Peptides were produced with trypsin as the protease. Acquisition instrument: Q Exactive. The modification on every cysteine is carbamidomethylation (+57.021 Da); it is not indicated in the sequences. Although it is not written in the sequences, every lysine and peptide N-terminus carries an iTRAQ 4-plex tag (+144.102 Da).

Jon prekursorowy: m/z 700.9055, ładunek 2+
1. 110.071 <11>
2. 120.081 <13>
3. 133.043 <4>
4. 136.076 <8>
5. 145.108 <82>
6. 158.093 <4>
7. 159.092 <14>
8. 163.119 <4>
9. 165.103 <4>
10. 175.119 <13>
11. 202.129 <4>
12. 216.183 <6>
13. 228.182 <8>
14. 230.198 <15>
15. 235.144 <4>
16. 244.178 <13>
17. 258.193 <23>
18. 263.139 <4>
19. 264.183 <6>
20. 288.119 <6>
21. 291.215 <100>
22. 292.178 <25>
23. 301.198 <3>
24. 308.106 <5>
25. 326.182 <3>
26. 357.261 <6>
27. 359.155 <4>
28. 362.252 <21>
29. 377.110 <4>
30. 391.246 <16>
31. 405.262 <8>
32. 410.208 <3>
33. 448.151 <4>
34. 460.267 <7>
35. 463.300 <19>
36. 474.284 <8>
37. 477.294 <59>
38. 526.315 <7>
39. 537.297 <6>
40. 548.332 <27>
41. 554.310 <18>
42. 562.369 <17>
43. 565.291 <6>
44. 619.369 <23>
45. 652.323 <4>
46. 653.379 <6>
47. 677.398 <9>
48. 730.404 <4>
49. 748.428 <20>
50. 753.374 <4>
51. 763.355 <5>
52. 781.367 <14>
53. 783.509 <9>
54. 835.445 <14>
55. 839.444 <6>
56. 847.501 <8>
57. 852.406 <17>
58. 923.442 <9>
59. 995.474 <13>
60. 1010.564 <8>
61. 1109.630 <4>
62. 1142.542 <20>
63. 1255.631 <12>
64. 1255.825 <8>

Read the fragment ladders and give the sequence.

The 2+ precursor ion, m/z 700.9055, has neutral mass 1399.796 Da.

Beginning at water plus a proton (19.018), read the y ions from the C-terminus:
y1 291.215: +272.197 = K(+144.10)
y2 362.252: +71.037 = A
y3 463.300: +101.048 = T
y4 562.369: +99.069 = V
y5 677.398: +115.029 = D
y6 748.428: +71.030 = A
y7 847.501: +99.073 = V
y8 1010.564: +163.063 = Y
y9 1109.630: +99.066 = V
Going from the last y ion to the whole peptide (MH+): 291.17 = F with the terminal +144.10

b-ion ladder, read starting at the N-terminus, from a single proton (1.007):
b1 292.178: +291.171 = F with the terminal +144.10
b2 391.246: +99.068 = V
b3 554.310: +163.064 = Y
b4 653.379: +99.069 = V
b ion 839.444: +186.065 = possibly W, or A + D, or E + G (order not shown)

Peptide match FVYVADVTAK; calc. mass 1399.795 Da.

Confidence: 0.99
Peak identities: 291.215 [y1], 362.252 [y2], 463.300 [y3], 562.369 [y4], 677.398 [y5], 748.428 [y6], 847.501 [y7], 1010.564 [y8], 1109.630 [y9], 292.178 [b1], 391.246 [b2], 554.310 [b3], 653.379 [b4], 839.444 [b6], 264.183 [a1], 526.315 [a3], 120.081 [imm(F)], 136.076 [imm(Y)], 145.108 [cleaved tag]